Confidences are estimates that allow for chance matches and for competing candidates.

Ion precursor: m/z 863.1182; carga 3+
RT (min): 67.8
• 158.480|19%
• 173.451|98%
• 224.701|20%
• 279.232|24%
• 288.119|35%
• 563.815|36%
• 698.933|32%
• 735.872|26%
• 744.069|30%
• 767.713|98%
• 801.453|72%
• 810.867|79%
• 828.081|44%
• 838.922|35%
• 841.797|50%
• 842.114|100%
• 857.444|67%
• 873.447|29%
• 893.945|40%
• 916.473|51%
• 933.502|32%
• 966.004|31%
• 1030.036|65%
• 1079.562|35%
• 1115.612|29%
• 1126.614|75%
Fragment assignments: 801.453 = y7; 916.473 = y8; 1126.614 = y10; 563.815 = y10 2+; 873.447 = y15 2+; 1030.036 = y18 2+; 1079.562 = y19 2+; 288.119 = b3; 893.945 = b17 2+; 735.872 = y13-H2O 2+; 857.444 = precursor-NH3 3+
Top candidate: ATDAAVEAIKEM(ox)SKPIN(deam)GKEQIAR (confidence 0.90)
Elemental formula: C109H187N31O39S; Calculated monoisotopic mass: 2586.3323 Da; Protein match: Chaperonin GroEL (groL, C0CXN0); Order taken from the database: A1-D3, E7-I9, K10-K14, P15-I16, G18-R24

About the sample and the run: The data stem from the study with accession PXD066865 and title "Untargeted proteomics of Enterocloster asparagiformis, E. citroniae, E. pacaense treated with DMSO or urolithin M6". The sample: material: cell lysate; treatment: vehicle (DMSO); time: 4 h. The protease used was trypsin. Run on Orbitrap Fusion.